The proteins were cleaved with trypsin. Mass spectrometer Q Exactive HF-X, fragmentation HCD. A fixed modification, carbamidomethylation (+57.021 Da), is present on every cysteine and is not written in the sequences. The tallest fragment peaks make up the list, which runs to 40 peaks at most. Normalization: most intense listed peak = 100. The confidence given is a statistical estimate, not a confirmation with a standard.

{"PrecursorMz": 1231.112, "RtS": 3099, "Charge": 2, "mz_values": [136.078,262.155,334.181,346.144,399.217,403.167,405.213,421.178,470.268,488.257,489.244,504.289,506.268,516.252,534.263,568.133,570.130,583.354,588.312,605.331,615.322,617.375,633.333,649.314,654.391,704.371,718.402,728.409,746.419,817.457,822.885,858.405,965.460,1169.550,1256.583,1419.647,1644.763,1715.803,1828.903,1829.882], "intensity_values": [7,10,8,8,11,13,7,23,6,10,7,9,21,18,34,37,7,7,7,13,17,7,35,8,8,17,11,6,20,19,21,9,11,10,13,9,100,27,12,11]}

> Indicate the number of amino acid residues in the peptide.
The peptide is 22 residues long.

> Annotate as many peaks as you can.
262.155	y(2) +SR
399.217	y(3) +H
649.314	y(5) +SY
965.460	y(8) +STQ
1169.550	y(10) +GF
1256.583	y(11) +S
1419.647	y(12) +Y
1644.763	y(14) +PQ
822.885	y(14)++
1715.803	y(15) +A
858.405	y(15)++
1828.903	y(16) +L
421.178	b(4)
534.263	b(5) +I
633.333	b(6) +V
746.419	b(7) +L
817.457	b(8) +A
346.144	b(3)-H2O
403.167	b(4)-H2O
516.252	b(5)-H2O
615.322	b(6)-H2O
728.409	b(7)-H2O
506.268	a(5)
334.181	int. YGI
136.078	imm Y

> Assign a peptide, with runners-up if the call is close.
EAYGIVLAPQYSGFSTQSYHSR
Confidence: 99%

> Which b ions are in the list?
b4, b5, b6, b7 and b8.

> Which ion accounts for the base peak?
m/z 1644.763 is y(14): the last 14 residues (PQYSGFSTQSYHSR), charge 1+.